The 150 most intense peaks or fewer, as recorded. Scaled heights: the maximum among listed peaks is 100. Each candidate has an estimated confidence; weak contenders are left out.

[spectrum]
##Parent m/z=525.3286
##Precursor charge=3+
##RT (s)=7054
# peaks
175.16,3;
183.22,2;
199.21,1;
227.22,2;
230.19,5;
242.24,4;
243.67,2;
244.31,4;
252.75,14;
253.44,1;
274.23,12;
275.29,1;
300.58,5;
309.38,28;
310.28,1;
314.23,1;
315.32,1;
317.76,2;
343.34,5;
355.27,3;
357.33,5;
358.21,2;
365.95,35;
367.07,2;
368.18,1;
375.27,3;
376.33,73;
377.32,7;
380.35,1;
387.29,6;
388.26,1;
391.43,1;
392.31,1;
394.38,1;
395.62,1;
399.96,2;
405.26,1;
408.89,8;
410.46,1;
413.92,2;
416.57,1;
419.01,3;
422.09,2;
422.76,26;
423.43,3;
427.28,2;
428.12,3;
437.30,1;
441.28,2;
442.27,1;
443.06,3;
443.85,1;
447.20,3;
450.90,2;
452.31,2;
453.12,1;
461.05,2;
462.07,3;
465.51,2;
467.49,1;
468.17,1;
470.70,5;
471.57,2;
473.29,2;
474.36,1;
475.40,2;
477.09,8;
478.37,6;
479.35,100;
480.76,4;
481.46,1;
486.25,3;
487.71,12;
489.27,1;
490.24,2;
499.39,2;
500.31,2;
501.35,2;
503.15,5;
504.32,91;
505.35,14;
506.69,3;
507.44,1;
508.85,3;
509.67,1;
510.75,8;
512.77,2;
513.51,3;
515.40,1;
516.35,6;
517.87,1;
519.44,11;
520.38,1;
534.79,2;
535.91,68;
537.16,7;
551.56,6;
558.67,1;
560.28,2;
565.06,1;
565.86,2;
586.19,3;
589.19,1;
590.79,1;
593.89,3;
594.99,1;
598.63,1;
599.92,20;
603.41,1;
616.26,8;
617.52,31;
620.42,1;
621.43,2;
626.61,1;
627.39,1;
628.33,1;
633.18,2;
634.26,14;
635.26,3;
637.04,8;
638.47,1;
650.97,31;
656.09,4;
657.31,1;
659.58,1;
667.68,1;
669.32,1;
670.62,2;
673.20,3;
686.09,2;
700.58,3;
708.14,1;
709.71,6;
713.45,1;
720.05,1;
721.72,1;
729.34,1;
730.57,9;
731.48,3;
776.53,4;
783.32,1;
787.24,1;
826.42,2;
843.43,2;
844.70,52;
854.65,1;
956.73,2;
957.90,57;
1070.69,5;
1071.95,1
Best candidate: (tmt)-QFEPILLQK(tmt)
Confidence: very high, 99%
PTMs: a TMT 6/10/11-plex tag on the N-terminus and a TMT 6/10/11-plex tag on K9 | Elemental formula: C69[13C]8H126N14[15N]2O18 | Calculated monoisotopic mass: 1572.9645 Da | Explained intensity: 51% | Cleavages seen: 5 of 8 | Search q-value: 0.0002 | Protein match: BOS complex subunit NCLN (PAPYR_1996, A0ABQ8UQJ0) | Protein positions: 97-105 | Taxon: Paratrimastix pyriformis | Measured neutral mass: 1572.964 Da | Order taken from the database: Q1-E3, P4-I5
Peak labels: 479.35 b6++; 504.32 y2+; 376.33 y1+; 844.70 b5+; 365.95 y4++; 617.52 y3+; 309.38 y3++; 422.76 b5++ or y5++; 599.92 b8++ or y8-H2O++; 252.75 y2++; 634.26 b3+; 519.44 parent-H2O+++; 730.57 y4+; 377.32 y1+ iso1; 1070.69 b7+; 635.26 b3+ iso1

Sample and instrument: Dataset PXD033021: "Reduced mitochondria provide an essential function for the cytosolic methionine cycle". The sample was prepared from Paratrimastix pyriformis. Sample conditions: material: cells; tmt channels: differential centrifugation subcellular fractions (LOPIT). Digested with trypsin. Mass spectrometer: Orbitrap Fusion. Fragmentation method: CID. Low-resolution MS/MS; allow 0.5 m/z on fragment masses.